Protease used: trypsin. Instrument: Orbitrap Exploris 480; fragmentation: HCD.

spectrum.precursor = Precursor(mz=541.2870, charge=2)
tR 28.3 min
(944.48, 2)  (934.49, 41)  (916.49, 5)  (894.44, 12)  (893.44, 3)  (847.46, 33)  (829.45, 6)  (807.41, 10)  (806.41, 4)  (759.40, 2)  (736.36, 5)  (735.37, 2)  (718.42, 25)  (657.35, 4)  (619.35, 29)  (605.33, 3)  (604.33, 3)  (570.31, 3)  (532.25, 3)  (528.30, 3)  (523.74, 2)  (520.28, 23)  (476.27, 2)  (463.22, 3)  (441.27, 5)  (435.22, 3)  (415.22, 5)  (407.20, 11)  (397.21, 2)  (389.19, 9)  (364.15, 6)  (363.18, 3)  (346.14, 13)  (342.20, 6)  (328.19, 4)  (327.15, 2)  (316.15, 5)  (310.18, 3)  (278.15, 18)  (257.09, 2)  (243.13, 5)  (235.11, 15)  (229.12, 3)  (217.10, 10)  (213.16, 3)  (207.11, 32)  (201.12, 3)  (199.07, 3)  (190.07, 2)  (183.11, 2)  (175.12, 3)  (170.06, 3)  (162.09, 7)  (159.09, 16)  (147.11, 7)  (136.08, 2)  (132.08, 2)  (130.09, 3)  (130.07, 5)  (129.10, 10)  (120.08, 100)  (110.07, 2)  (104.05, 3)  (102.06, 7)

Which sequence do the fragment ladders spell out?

For precursor m/z 541.2870 and charge 2+: neutral mass 1080.559 Da.

y series, C-terminal residue first, counted from water plus a proton (19.018):
y1 147.11: +128.09 = K
y2 278.15: +131.04 = M
y3 407.20: +129.05 = E
y4 520.28: +113.08 = L/I
y5 619.35: +99.07 = V
y6 718.42: +99.07 = V
y7 847.46: +129.04 = E
y8 934.49: +87.03 = S
Taking the last y ion from MH+ leaves 147.08 = F

The b series is read from the N-terminus and starts from a proton (1.007):
b2 235.11: +234.10 = a gap, perhaps A + Y, or F + S, or H + P
b4 463.22: +228.11 = a gap, perhaps D + L/I, or E + V, or M + P

Calculated mass 1080.553 Da; matched peptide FSEVVLEMK. These steps cannot tell L from I.

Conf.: 0.99
Interpreted peaks:
102.06	E immonium
104.05	M immonium
120.08	F immonium
129.10	y1-H2O
130.09	y1-NH3
147.11	y1
201.12	int. EV-CO
207.11	a2
213.16	int. VL
229.12	int. EV
235.11	b2
243.13	int. LE
278.15	y2
310.18	y5++
316.15	int. SEV
328.19	int. EVV
342.20	int. VLE
346.14	b3-H2O
389.19	y3-H2O
407.20	y3
415.22	int. SEVV
435.22	a4
441.27	int. EVVL
463.22	b4
520.28	y4
619.35	y5
718.42	y6
829.45	y7-H2O
847.46	y7
916.49	y8-H2O
934.49	y8